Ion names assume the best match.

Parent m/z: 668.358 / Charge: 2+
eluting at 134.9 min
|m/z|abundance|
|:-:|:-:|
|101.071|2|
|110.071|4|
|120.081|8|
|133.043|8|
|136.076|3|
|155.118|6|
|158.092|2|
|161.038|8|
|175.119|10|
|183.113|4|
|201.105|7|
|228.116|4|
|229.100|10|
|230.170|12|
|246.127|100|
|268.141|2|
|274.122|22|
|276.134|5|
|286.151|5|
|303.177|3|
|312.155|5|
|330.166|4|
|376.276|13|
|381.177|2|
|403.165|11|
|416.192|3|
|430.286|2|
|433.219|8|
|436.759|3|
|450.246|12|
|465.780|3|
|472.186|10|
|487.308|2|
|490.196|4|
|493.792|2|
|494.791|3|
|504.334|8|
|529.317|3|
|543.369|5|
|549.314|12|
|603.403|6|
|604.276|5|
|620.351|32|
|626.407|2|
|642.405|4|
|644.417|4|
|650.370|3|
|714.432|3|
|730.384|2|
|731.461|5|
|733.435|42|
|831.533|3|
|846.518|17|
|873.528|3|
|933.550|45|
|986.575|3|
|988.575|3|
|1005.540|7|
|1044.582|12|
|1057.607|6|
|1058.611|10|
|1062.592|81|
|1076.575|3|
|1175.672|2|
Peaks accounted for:
- 101.071: immonium Q
- 120.081: immonium F
- 133.043: a1
- 158.092: y1-NH3
- 175.119: y1
- 246.127: a2
- 274.122: b2
- 276.134: FQ internal
- 286.151: y2-NH3
- 303.177: y2
- 312.155: IES-H2O internal
- 330.166: IES internal
- 403.165: b3
- 433.219: y3-NH3
- 450.246: y3
- 472.186: b4-H2O
- 490.196: b4
- 549.314: y4
- 620.351: y5
- 733.435: y6
- 846.518: y7
- 933.550: y8
- 1044.582: y9-H2O
- 1062.592: y9
- 1175.672: y10
Peptide candidates:
1. C(cam)IESLIAVFQR - confident
PTMs: carbamidomethylation on C1
Chemical formula: C59H98N16O17S
Monoisotopic mass: 1334.7017 Da
Backbone bonds with an ion: 10 of 10
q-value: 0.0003
Measured neutral mass: 1334.701 Da
Order taken from the database: none

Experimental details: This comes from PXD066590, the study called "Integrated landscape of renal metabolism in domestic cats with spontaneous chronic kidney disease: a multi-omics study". The sample comes from Felis catus. The sample: material: kidney medulla. Proteins were cut into peptides with trypsin. Spectra were acquired on Orbitrap Fusion Lumos.